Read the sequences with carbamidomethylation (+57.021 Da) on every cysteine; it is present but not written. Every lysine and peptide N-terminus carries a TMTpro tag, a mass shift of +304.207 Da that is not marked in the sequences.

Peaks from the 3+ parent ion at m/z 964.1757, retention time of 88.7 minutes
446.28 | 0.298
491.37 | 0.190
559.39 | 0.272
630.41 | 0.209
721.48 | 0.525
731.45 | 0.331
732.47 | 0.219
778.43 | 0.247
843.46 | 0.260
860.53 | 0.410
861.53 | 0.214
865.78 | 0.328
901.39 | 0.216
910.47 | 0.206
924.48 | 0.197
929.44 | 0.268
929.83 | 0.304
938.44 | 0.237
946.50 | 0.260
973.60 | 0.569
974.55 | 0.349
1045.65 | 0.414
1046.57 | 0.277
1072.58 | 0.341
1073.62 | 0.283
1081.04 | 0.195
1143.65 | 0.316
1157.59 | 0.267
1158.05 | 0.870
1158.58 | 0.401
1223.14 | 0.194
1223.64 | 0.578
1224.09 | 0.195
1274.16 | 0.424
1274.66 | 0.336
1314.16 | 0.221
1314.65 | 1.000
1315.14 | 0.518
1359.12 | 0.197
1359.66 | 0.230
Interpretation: SVTEGPGINDNGSGSAAVLETALTVAR
Probability correct: 0.99
Mods: only the fixed ones | Molecular formula: C115[13C]7H205N33[15N]2O45 | Calculated mass: 2889.5004 Da | Error: +1.7 ppm | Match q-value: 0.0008 | Organism: Streptomyces formicae | Precursor neutral mass: 2889.505 Da | Peptide ends: one end was not made by the enzyme
Ions assigned:
446.28 | 0.298 y4
491.37 | 0.190 b2
559.39 | 0.272 y5
630.41 | 0.209 y6
721.48 | 0.525 b4
731.45 | 0.331 y7
732.47 | 0.219 unassigned
778.43 | 0.247 b5
843.46 | 0.260 y8-NH3
860.53 | 0.410 y8
861.53 | 0.214 y8 isotope
865.78 | 0.328 unassigned
901.39 | 0.216 unassigned
910.47 | 0.206 unassigned
924.48 | 0.197 unassigned
929.44 | 0.268 unassigned
929.83 | 0.304 unassigned
938.44 | 0.237 unassigned
946.50 | 0.260 unassigned
973.60 | 0.569 y9
974.55 | 0.349 y9 isotope
1045.65 | 0.414 b8
1046.57 | 0.277 b8 isotope
1072.58 | 0.341 y10
1073.62 | 0.283 y10 isotope
1081.04 | 0.195 b20^2
1143.65 | 0.316 y11
1157.59 | 0.267 b22-H2O^2
1158.05 | 0.870 unassigned
1158.58 | 0.401 unassigned
1223.14 | 0.194 b23^2
1223.64 | 0.578 unassigned
1224.09 | 0.195 unassigned
1274.16 | 0.424 unassigned
1274.66 | 0.336 b10
1314.16 | 0.221 b25-H2O^2
1314.65 | 1.000 unassigned
1315.14 | 0.518 unassigned
1359.12 | 0.197 b26^2
1359.66 | 0.230 unassigned

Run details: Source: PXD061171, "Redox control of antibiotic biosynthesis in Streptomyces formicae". The material is from Streptomyces formicae. Sample conditions: material: whole-cell biomass; medium: SFM agar; time: 5 days growth. The digestion used trypsin. Which instrument and fragmentation? Orbitrap Eclipse and CID. Expect fragment mass errors of up to 0.5 m/z.